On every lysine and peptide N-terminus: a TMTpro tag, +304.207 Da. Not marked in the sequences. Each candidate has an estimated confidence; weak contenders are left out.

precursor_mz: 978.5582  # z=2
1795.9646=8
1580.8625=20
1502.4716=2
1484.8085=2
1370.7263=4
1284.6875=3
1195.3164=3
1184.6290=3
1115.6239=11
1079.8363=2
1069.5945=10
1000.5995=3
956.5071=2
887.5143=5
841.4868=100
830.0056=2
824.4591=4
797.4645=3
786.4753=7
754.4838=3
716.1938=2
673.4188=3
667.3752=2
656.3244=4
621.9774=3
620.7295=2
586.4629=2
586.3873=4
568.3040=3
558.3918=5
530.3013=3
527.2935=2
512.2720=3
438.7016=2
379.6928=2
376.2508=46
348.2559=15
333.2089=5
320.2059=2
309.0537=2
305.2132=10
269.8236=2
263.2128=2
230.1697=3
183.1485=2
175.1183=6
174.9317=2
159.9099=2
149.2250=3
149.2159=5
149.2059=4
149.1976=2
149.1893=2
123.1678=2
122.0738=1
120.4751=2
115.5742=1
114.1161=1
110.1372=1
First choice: APLSVDIDPTIQQVR (0.99)
Modifications: only the fixed ones; Calculated mass: 1955.1012 Da; Share of listed intensity explained: 72%; Cleavages seen: 9 of 14; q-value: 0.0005; Protein: Keratin, type II cytoskeletal 7 (Krt7, Q9DCV7); Position in protein: 68-82; Organism: Mus musculus; Precursor neutral mass: 1955.102 Da; Cleavage: one end was not made by the enzyme; Order not fixed by the main ion series: P2-L3, P9-I11, Q12-V14
Fragment assignments:
1795.9646=8 (unknown)
1580.8625=20 (y(14))
1502.4716=2 (unknown)
1484.8085=2 (unknown)
1370.7263=4 (y(12))
1284.6875=3 (unknown)
1195.3164=3 (unknown)
1184.6290=3 (y(10))
1115.6239=11 (b(8))
1079.8363=2 (unknown)
1069.5945=10 (y(9))
1000.5995=3 (b(7))
956.5071=2 (y(8))
887.5143=5 (b(6))
841.4868=100 (y(7))
830.0056=2 (unknown)
824.4591=4 (y(7)-NH3)
797.4645=3 (unknown)
786.4753=7 (unknown)
754.4838=3 (b(5)-H2O)
716.1938=2 (unknown)
673.4188=3 (b(4))
667.3752=2 (internal PTIQQV)
656.3244=4 (unknown)
621.9774=3 (unknown)
620.7295=2 (unknown)
586.4629=2 (unknown)
586.3873=4 (b(3))
568.3040=3 (internal PTIQQ)
558.3918=5 (a(3))
530.3013=3 (y(4))
527.2935=2 (unknown)
512.2720=3 (internal PLSVD)
438.7016=2 (unknown)
379.6928=2 (unknown)
376.2508=46 (b(1))
348.2559=15 (a(1))
333.2089=5 (unknown)
320.2059=2 (unknown)
309.0537=2 (unknown)
305.2132=10 (tag ion)
269.8236=2 (unknown)
263.2128=2 (unknown)
230.1697=3 (unknown)
183.1485=2 (unknown)
175.1183=6 (y(1))
174.9317=2 (unknown)
159.9099=2 (unknown)
149.2250=3 (unknown)
149.2159=5 (unknown)
149.2059=4 (unknown)
149.1976=2 (unknown)
149.1893=2 (unknown)
123.1678=2 (unknown)
122.0738=1 (unknown)
120.4751=2 (unknown)
115.5742=1 (unknown)
114.1161=1 (unknown)
110.1372=1 (unknown)

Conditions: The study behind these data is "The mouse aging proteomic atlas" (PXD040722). Organism: Mus musculus. Conditions of this sample: strain: C57BL/6J; genotype: wild type; mixed in run: ages 6, 15, 24 and 30 months. Enzymatic digestion was performed using trypsin. Measured on Orbitrap Fusion Lumos.